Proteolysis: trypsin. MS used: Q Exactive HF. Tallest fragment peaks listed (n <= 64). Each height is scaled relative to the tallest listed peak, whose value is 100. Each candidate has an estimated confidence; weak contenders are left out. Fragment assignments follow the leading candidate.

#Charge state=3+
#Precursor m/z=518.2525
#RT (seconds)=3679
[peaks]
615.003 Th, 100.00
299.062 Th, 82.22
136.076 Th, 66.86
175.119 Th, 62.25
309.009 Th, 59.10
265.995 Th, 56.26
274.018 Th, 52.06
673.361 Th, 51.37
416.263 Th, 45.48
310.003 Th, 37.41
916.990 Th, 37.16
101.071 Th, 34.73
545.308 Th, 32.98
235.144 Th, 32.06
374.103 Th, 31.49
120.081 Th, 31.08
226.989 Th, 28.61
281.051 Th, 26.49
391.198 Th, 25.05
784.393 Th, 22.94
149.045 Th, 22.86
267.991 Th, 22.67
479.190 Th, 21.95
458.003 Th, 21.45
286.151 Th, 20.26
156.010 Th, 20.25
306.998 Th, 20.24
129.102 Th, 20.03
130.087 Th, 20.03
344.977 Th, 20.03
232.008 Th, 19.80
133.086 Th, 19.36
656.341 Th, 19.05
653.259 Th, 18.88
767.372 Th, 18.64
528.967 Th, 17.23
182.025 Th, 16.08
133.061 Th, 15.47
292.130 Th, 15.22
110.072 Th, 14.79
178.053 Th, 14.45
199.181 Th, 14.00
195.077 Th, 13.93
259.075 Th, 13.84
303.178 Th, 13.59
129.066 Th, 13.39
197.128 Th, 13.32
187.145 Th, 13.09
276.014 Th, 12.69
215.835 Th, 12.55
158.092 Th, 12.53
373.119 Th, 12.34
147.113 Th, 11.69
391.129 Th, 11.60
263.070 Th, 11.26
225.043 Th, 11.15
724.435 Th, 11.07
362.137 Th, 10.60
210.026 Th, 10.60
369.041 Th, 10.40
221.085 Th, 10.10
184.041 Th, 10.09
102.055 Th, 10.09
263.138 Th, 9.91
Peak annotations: immonium Q (101.07), immonium E (102.06), immonium Y (136.08), y_1-NH3 (158.09), y_1 (175.12), a_2 (235.14), b_2 (263.14), y_2-NH3 (286.15), y_2 (303.18), internal M(ox)DV (362.14), internal QM(ox)D (391.13), b_3 (391.20), y_3 (416.26), y_4 (545.31), b_5 (653.26), y_5-NH3 (656.34), y_5 (673.36), y_6-NH3 (784.39)
Rank 1: VYQM(ox)DVQQELQR - 99%
PTMs: oxidation on M4
Calculated monoisotopic mass: 1551.7351 Da
Precursor mass error: +0.3 ppm
Bond coverage: 8 of 11
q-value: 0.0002
Neutral mass: 1551.736 Da
Order not fixed by the main ion series: V1-Y2, M4-D5, V6-Q7